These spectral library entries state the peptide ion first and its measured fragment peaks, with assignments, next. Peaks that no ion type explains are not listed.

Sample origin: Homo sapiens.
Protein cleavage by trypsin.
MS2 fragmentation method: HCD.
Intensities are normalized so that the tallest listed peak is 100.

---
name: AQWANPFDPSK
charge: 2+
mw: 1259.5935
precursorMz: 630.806
peakList:
  - [129.1024, 16, "y1-H2O+"]
  - [159.0916, 25, "immonium W"]
  - [172.1071, 13, "a2+"]
  - [183.0759, 41, "b2-NH3+"]
  - [185.0907, 16, "int PS"]
  - [200.1033, 100, "b2+"]
  - [234.1481, 17, "y2+"]
  - [331.1986, 64, "y3+"]
  - [386.1855, 18, "b3+"]
  - [446.2212, 15, "y4+"]
  - [457.2235, 16, "b4+"]
  - [531.2637, 14, "y9++"]
  - [554.2266, 16, "b5-NH3+"]
  - [571.2625, 11, "b5+"]
  - [595.2822, 10, "y10++"]
  - [622.2896, 18, "p-NH3++"]
  - [690.3400, 88, "y6+"]
  - [787.3712, 12, "y7-NH3+"]
  - [804.3975, 20, "y7+"]
  - [875.4296, 29, "y8+"]
  - [1061.4915, 41, "y9+"]
  - [1172.5260, 16, "y10-NH3+"]
Reliability: confident